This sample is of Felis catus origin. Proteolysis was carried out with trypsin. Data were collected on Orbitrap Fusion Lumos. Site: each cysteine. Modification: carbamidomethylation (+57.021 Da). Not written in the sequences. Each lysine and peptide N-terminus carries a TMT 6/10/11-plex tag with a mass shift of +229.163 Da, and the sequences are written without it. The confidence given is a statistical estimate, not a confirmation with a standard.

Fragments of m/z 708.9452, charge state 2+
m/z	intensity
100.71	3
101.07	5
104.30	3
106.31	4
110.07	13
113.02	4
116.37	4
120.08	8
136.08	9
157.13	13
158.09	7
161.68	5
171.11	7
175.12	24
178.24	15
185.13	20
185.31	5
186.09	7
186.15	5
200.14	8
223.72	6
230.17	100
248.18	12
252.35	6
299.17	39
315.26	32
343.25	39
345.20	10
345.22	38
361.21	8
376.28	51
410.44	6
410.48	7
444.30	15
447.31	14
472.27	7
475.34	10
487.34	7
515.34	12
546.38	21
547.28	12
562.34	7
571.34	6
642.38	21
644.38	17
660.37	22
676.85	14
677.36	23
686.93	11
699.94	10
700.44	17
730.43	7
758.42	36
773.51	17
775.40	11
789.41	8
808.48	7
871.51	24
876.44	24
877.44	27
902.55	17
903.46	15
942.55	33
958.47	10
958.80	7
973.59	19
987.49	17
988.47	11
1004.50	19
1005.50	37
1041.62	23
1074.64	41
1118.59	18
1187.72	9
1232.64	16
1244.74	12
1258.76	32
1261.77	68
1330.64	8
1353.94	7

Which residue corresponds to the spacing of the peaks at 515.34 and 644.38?
The residue matching the gap of 129.04 is glutamate (E), residue mass 129.04.

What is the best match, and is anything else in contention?
ITAENLAVK
Est. probability: 99%

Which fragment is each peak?
230.17 -> tag ion; 299.17 -> int. NLA; 315.26 -> a1; 343.25 -> b1; 376.28 -> y1; 444.30 -> b2; 475.34 -> y2; 487.34 -> a3; 515.34 -> b3; 546.38 -> y3; 644.38 -> b4; 699.94 -> p-H2O++; 700.44 -> p-NH3++; 730.43 -> a5; 758.42 -> b5; 773.51 -> y5; 871.51 -> b6; 902.55 -> y6; 942.55 -> b7; 973.59 -> y7; 1041.62 -> b8; 1074.64 -> y8

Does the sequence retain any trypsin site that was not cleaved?
No missed cleavages.

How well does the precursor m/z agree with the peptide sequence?
The error is +0.3 ppm relative to the theoretical m/z of 708.9450.

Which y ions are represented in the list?
y1, y2, y3, y5, y6, y7 and y8.